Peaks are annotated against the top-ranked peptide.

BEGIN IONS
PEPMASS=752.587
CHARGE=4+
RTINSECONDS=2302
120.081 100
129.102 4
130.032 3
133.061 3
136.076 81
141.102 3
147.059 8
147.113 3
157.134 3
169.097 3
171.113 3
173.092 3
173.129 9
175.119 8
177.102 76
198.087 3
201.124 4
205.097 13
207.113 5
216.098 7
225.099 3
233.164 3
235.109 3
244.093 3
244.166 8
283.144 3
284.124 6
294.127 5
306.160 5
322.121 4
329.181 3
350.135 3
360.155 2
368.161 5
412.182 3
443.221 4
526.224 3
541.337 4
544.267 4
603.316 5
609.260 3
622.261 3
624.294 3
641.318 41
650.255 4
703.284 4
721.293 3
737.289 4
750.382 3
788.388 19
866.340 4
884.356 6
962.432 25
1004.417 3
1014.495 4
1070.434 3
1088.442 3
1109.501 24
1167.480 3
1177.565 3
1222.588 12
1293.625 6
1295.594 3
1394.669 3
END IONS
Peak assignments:
120.081 → Imm-F
136.076 → Imm-Y
141.102 → internal-PA-CO
169.097 → internal-PA
173.092 → internal-TA
175.119 → y_1
177.102 → a_2
198.087 → internal-NT-H2O
205.097 → b_2
207.113 → internal-YA-CO
216.098 → internal-NT
225.099 → internal-HS
235.109 → internal-YA
244.093 → internal-DQ
284.124 → internal-PAD
294.127 → internal-FC(pam)-CO
306.160 → y_2
322.121 → internal-FC(pam)
350.135 → internal-YAD
368.161 → b_3
412.182 → internal-PADQ
443.221 → y_3
526.224 → internal-PADQN
544.267 → y_4
624.294 → y_5-NH3
641.318 → y_5
788.388 → y_6
962.432 → y_7
1070.434 → b_9-H2O
1088.442 → b_9
1109.501 → y_8
1167.480 → b_10-H2O
1222.588 → y_9
1293.625 → y_10
1394.669 → y_11
Shortlist:
#1 GFYADYHSFPADQNTALFC(pam)FPTHMR 0.90
PTMs: propionamide on C19
Calculated mass: 3006.3218 Da
Explained intensity: 81%
Cleavages seen: 14 of 24
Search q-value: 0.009
Measured neutral mass: 3006.319 Da
Residues whose order the peaks leave open: G1-F2, A4-F9, P10-N14

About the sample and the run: Digestion protease: trypsin. The instrument was Q Exactive HF, and the fragmentation method was HCD.